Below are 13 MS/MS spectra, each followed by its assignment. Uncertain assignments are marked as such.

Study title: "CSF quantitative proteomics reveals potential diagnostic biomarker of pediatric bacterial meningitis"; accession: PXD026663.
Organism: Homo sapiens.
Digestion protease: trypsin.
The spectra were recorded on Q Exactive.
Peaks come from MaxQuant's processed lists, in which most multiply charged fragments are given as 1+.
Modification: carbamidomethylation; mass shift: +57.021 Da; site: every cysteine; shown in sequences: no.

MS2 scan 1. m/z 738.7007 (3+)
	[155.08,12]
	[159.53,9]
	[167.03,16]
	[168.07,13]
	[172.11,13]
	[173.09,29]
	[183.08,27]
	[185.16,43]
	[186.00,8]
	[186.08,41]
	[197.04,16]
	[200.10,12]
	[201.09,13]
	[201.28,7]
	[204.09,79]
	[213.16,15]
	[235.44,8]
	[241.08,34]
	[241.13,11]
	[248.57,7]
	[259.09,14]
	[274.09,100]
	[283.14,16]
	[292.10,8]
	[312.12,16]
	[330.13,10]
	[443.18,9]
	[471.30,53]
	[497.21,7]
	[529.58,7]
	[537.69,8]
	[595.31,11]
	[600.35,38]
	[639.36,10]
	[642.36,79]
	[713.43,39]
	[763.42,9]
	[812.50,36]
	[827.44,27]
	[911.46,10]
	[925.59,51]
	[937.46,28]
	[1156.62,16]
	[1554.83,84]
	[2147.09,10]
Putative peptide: EAEEETTNDNGVLVLEPARK
Match confidence: 0.90
Theoretical neutral mass: 2213.0812 Da | Backbone bonds with an ion: 8 of 19 | From protein: Cell surface glycoprotein MUC18 (MCAM, P43121) | Protein positions: 293-312 | Stretches of unproven order: E1-A2, E4-T6, T7-V12, P17-K20
Annotation: 471.30 y4 | 600.35 y5 | 713.43 y6 | 812.50 y7 | 925.59 y8 | 763.42 y14++ | 201.09 b2 | 330.13 b3 | 183.08 b2-H2O | 312.12 b3-H2O | 173.09 a2

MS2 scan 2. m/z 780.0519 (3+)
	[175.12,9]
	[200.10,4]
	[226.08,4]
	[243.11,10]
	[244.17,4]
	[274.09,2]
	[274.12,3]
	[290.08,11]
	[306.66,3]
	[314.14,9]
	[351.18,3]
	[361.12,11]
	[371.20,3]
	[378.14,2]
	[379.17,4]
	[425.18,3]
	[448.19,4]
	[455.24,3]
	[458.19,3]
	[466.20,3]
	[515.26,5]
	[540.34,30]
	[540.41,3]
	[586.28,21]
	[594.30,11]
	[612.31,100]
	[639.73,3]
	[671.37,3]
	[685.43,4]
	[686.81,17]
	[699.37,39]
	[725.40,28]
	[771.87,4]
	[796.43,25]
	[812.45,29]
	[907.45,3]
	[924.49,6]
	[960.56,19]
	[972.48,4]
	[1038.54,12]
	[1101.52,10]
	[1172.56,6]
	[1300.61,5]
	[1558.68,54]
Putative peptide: KDDGGIIICEAQNQALPSGHSK
Match confidence: 0.99
Theoretical neutral mass: 2337.1383 Da | Backbone bonds with an ion: 13 of 21 | From protein: Cell adhesion molecule 4 (CADM4, Q8NFZ8) | Protein positions: 191-212 | Stretches of unproven order: K1-I6, S18-G19, H20-K22
Annotation: 371.20 y3 | 515.26 y5 | 612.31 y6 | 306.66 y6++ | 725.40 y7 | 796.43 y8 | 924.49 y9 | 1038.54 y10 | 586.28 b6 | 699.37 b7 | 812.45 b8 | 972.48 b9 | 1101.52 b10 | 1172.56 b11 | 1300.61 b12 | 771.87 b14++ | 594.30 y6-H2O | 907.45 y9-NH3 | 671.37 a7 | 200.10 internal-AQ | 243.11 internal-QN | 274.12 internal-IC | 290.08 internal-CE | 314.14 internal-AQN | 361.12 internal-CEA | 379.17 internal-PSGH | 466.20 internal-PSGHS

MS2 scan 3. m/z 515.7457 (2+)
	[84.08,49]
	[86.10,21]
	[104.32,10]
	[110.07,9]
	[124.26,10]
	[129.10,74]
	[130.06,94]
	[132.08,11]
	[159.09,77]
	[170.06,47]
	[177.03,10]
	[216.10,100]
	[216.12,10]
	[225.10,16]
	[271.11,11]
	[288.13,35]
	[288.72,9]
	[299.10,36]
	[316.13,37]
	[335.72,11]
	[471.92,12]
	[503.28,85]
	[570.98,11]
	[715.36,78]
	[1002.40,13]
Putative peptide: WEPDPTGTK
Match confidence: 0.90
Theoretical neutral mass: 1029.4767 Da | Backbone bonds with an ion: 2 of 8 | From protein: Amyloid beta precursor like protein 2 (APLP2, Q06481) | Protein positions: 70-78 | Stretches of unproven order: W1-E2, P3-D4, P5-K9
Annotation: 503.28 y5 | 715.36 y7 | 316.13 b2 | 129.10 y1-H2O | 288.13 a2 | 84.08 Imm-K-NH3 | 159.09 Imm-W

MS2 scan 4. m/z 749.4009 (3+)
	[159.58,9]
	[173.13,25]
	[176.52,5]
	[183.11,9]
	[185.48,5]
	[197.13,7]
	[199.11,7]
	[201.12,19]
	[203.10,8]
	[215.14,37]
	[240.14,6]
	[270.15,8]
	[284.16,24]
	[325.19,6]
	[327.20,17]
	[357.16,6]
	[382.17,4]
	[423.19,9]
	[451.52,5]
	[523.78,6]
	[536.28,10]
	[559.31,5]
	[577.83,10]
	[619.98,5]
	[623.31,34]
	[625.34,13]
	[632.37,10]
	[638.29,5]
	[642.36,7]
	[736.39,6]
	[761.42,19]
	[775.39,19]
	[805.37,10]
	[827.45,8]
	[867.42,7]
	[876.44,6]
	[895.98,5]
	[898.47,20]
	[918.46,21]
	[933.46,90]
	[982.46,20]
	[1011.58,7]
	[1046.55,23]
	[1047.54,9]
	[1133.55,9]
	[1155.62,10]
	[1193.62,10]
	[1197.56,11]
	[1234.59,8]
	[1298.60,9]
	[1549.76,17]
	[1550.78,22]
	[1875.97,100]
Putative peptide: ELKPTKPMQFLGDEETVRK
Match confidence: 0.90
Theoretical neutral mass: 2245.1777 Da | Backbone bonds with an ion: 8 of 18 | From protein: Phosphoglycerate mutase 2 (PGAM2, P15259) | Protein positions: 223-241 | Stretches of unproven order: E1-K3, P4-K6, P7-Q9, E15-K19
Annotation: 632.37 y5 | 761.42 y6 | 876.44 y7 | 933.46 y8 | 1046.55 y9 | 523.78 y9++ | 1193.62 y10 | 1549.76 y13 | 775.39 y13++ | 1875.97 y16 | 215.14 a2 | 173.13 internal-TV-CO | 183.11 internal-TV-H2O | 199.11 internal-PT | 201.12 internal-TV | 327.20 internal-KPT | 357.16 internal-PMQ

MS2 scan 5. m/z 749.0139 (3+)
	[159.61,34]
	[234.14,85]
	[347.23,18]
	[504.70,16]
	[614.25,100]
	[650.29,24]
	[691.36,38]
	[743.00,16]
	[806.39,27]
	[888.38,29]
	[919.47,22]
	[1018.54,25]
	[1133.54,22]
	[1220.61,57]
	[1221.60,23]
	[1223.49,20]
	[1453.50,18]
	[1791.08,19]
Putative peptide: KANDESNEHSDVIDSQELSK
Match confidence: 0.90
Theoretical neutral mass: 2244.0142 Da | Backbone bonds with an ion: 8 of 19 | From protein: Osteopontin (SPP1, P10451) | Protein positions: 249-268 | Stretches of unproven order: K1-E8, S10-D11, S15-E17, S19-K20
Annotation: 234.14 y2 | 347.23 y3 | 691.36 y6 | 806.39 y7 | 919.47 y8 | 1018.54 y9 | 1220.61 y11 | 888.38 b8 | 614.25 b11++ | 504.70 b9-NH3++ | 743.00 p-H2O+++

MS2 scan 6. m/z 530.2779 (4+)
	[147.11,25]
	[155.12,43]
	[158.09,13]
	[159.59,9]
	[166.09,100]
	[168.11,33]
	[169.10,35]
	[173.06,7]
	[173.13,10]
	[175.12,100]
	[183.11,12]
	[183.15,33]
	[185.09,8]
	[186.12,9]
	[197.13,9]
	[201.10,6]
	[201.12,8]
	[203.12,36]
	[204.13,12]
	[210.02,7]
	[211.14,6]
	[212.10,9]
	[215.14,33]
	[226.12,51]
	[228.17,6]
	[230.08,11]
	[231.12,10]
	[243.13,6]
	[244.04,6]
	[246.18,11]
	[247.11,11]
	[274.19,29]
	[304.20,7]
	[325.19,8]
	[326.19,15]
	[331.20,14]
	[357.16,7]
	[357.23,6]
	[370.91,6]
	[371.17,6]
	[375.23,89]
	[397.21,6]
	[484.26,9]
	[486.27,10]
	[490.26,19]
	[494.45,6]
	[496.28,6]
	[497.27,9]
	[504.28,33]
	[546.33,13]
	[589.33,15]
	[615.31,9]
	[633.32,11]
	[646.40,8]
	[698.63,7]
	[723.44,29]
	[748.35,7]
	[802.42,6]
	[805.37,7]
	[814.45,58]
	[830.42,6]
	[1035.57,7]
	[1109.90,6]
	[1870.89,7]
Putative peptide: ELKPTKPMQFLGDEETVR
Match confidence: 0.90
Theoretical neutral mass: 2117.0827 Da | Backbone bonds with an ion: 8 of 17 | From protein: Phosphoglycerate mutase 2 (PGAM2, P15259) | Protein positions: 223-240 | Stretches of unproven order: E1-L2, K3-L11
Annotation: 175.12 y1 | 274.19 y2 | 375.23 y3 | 504.28 y4 | 633.32 y5 | 748.35 y6 | 805.37 y7 | 243.13 b2 | 158.09 y1-NH3 | 357.23 y3-H2O | 486.27 y4-H2O | 615.31 y5-H2O | 1035.57 b9-H2O | 215.14 a2 | 357.16 internal-PMQ

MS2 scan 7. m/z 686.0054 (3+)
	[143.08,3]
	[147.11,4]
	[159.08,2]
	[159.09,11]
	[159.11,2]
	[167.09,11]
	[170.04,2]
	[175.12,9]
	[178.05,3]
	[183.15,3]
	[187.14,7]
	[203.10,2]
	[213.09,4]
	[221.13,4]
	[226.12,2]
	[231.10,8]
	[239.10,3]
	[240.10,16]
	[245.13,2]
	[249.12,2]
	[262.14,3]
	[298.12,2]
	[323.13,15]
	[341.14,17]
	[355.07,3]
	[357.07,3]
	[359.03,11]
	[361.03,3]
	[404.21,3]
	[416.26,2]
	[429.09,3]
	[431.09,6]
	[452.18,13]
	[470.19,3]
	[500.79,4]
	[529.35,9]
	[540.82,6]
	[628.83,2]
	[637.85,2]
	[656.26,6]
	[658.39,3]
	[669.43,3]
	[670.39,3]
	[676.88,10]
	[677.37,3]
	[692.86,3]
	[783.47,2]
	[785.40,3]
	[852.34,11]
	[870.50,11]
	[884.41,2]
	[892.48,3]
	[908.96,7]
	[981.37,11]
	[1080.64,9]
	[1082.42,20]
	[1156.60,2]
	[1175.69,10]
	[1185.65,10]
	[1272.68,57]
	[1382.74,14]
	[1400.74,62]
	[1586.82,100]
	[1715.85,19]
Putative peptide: [-17.0265]-QQTEWQSGQRWELALGR
Match confidence: 0.99
Theoretical neutral mass: 2054.9922 Da | Backbone bonds with an ion: 11 of 16 | From protein: Apolipoprotein E (APOE, P02649) | Protein positions: 34-50 | Stretches of unproven order: Q1-Q2, G8-Q9, R10-W11, A14-G16
Annotation: 175.12 y1 | 416.26 y4 | 529.35 y5 | 658.39 y6 | 500.79 y8++ | 1185.65 y10 | 1272.68 y11 | 1400.74 y12 | 1586.82 y13 | 1715.85 y14 | 908.96 y15++ | 240.10 b2 | 341.14 b3 | 470.19 b4 | 656.26 b5 | 1382.74 y12-H2O | 785.40 y13-NH3++ | 323.13 b3-H2O | 452.18 b4-H2O | 203.10 internal-TE-CO | 213.09 internal-TE-H2O | 231.10 internal-TE | 159.09 Imm-W

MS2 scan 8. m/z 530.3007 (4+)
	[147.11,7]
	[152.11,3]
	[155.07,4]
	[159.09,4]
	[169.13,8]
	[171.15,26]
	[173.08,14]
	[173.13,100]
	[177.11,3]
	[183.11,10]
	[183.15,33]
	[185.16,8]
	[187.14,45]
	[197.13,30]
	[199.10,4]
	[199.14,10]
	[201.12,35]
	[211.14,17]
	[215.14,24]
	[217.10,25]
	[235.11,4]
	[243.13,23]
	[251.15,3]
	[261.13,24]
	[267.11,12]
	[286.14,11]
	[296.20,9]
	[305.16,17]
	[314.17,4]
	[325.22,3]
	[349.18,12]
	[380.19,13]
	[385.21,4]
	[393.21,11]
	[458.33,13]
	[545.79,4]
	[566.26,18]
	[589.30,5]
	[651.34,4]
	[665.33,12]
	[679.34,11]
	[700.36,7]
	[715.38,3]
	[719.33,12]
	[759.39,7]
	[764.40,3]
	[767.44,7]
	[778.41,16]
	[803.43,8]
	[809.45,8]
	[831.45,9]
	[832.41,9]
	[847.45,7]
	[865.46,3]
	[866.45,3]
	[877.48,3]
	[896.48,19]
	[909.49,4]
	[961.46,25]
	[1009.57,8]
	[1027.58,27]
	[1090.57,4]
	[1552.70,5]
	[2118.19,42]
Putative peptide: ITVVDALHEIPVKKGEGAEL
Match confidence: 0.60
Annotation: 831.45 y8 | 1027.58 y10 | 215.14 b2 | 243.13 y2-H2O | 314.17 y3-H2O | 1009.57 y10-H2O | 197.13 b2-H2O | 296.20 b3-H2O | 187.14 a2 | 2118.19 p | 286.14 internal-VDA | 325.22 internal-PVK | 380.19 internal-LHE | 385.21 internal-VVDA

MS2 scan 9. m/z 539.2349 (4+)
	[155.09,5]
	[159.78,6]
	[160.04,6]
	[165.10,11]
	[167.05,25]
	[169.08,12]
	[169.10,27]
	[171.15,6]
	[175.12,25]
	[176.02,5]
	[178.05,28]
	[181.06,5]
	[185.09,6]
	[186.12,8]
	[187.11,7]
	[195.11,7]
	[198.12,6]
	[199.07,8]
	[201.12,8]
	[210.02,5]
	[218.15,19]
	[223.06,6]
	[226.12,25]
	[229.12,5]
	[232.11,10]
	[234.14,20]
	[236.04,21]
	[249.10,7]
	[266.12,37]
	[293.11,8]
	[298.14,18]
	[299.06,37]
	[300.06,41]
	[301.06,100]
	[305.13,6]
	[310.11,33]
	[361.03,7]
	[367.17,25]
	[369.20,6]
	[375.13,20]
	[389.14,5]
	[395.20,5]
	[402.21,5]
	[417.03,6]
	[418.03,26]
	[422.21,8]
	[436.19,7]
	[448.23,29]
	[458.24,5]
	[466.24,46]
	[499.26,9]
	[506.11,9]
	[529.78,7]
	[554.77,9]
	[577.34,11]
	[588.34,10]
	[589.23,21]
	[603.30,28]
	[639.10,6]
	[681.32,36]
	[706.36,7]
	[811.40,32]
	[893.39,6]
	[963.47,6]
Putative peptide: CVDVDECAPPAEPCGKGHR
Match confidence: 0.90
Theoretical neutral mass: 2152.9088 Da | Backbone bonds with an ion: 7 of 18 | From protein: Fibulin-1 (FBLN1, P23142) | Protein positions: 354-372 | Stretches of unproven order: C1-D3, V4-D5, E6-A8, P10-E12, P13-K16, G17-H18
Annotation: 175.12 y1 | 369.20 y3 | 811.40 y7 | 554.77 y10++ | 603.30 y11++ | 375.13 b3 | 589.23 b5 | 232.11 a2

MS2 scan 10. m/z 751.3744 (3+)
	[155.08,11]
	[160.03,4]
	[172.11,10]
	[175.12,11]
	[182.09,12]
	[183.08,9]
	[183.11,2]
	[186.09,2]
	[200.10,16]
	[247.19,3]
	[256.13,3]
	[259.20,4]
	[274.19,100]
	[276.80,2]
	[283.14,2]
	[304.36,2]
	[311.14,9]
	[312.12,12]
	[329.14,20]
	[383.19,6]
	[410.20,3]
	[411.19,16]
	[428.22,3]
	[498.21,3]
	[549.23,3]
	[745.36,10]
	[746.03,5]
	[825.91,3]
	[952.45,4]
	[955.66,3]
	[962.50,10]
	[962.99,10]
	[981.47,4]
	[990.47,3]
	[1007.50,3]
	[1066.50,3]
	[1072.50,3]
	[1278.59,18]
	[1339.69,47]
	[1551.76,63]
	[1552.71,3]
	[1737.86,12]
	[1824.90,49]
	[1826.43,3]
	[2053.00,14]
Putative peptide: QAEVSSVPDHLTSCVRPDVR
Match confidence: 0.90
Theoretical neutral mass: 2251.1015 Da | Backbone bonds with an ion: 9 of 19 | From protein: Autotaxin (ENPP2, Q13822) | Protein positions: 639-658 | Stretches of unproven order: Q1-A2, P8-D9, H10-D18
Annotation: 175.12 y1 | 274.19 y2 | 1339.69 y11 | 1551.76 y13 | 825.91 y14++ | 1737.86 y15 | 1824.90 y16 | 2053.00 y18 | 200.10 b2 | 329.14 b3 | 428.22 b4 | 182.09 b2-H2O | 183.08 b2-NH3 | 311.14 b3-H2O | 312.12 b3-NH3 | 410.20 b4-H2O | 411.19 b4-NH3 | 498.21 b5-NH3 | 172.11 a2 | 745.36 p-H2O+++

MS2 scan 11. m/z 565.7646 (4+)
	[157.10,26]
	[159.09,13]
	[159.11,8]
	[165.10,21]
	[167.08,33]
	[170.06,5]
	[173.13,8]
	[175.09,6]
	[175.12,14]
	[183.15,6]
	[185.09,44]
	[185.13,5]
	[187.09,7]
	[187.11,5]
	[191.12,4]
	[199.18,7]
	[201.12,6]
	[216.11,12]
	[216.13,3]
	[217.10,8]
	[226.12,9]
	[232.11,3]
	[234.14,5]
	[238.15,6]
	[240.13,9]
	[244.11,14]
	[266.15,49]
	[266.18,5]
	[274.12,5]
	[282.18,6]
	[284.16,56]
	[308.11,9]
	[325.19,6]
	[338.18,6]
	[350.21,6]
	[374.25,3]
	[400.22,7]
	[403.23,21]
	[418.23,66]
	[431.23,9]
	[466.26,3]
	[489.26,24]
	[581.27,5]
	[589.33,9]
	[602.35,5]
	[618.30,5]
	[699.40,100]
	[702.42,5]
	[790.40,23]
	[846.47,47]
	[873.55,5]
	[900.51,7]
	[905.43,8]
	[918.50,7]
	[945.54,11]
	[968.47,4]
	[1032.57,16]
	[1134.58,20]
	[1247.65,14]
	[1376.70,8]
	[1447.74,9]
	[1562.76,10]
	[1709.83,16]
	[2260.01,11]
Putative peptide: FCGWFDAELSEKGTEEAKR
Match confidence: 0.99
Theoretical neutral mass: 2259.0266 Da | Backbone bonds with an ion: 11 of 18 | From protein: Phosphoglycerate mutase 2 (PGAM2, P15259) | Protein positions: 22-40 | Stretches of unproven order: F1-C2, G3-W4, S10-E11, G13-E16, A17-K18
Annotation: 175.12 y1 | 374.25 y3 | 790.40 y7 | 918.50 y8 | 1134.58 y10 | 1247.65 y11 | 1376.70 y12 | 1447.74 y13 | 1562.76 y14 | 1709.83 y15 | 308.11 b2 | 968.47 y17-NH3++ | 159.09 Imm-W

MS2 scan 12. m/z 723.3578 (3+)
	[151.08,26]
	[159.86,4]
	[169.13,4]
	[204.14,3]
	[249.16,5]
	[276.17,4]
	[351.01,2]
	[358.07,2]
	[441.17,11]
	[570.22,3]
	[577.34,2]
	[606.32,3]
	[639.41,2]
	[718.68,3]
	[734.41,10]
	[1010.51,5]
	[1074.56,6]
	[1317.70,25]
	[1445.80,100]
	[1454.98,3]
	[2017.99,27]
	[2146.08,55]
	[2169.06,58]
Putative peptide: HQRVHTGEKPFKCAQCGK
Match confidence: 0.60
Annotation: 204.14 y2 | 1317.70 b11 | 1445.80 b12

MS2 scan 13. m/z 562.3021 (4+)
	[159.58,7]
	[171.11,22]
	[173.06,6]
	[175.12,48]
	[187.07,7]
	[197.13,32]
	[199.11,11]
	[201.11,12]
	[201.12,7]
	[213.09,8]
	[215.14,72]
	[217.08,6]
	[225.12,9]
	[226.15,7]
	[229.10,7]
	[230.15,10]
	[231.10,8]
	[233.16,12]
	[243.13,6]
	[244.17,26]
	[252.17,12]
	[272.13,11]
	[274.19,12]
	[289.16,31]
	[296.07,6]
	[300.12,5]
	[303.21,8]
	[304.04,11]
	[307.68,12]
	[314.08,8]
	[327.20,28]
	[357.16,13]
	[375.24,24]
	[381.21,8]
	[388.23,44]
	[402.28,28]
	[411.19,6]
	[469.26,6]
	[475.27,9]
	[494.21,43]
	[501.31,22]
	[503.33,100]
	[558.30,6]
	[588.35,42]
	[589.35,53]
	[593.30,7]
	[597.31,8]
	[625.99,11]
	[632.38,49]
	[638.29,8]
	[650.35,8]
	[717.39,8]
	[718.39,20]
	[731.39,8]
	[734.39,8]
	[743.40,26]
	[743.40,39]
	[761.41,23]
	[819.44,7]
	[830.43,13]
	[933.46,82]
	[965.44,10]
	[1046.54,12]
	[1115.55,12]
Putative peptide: ELKPTKPMQFLGDEETVRK
Match confidence: 0.99
Theoretical neutral mass: 2245.1777 Da | Backbone bonds with an ion: 10 of 18 | From protein: Phosphoglycerate mutase 2 (PGAM2, P15259) | Protein positions: 223-241 | Stretches of unproven order: E1-L2, P4-Q9, G12-D13, R18-K19
Annotation: 303.21 y2 | 402.28 y3 | 503.33 y4 | 252.17 y4++ | 632.38 y5 | 761.41 y6 | 381.21 y6++ | 933.46 y8 | 1046.54 y9 | 597.31 y10++ | 625.99 y16+++ | 243.13 b2 | 743.40 b13++ | 307.68 y5-H2O++ | 743.40 y6-H2O | 830.43 y14-H2O++ | 225.12 b2-H2O | 734.39 b13-H2O++ | 215.14 a2 | 171.11 internal-LG | 173.06 internal-GD | 199.11 internal-PT | 201.11 internal-PM-CO | 201.12 internal-TV | 213.09 internal-ET-H2O | 226.15 internal-KP | 229.10 internal-PM | 230.15 internal-TK | 231.10 internal-ET | 327.20 internal-KPT | 357.16 internal-PMQ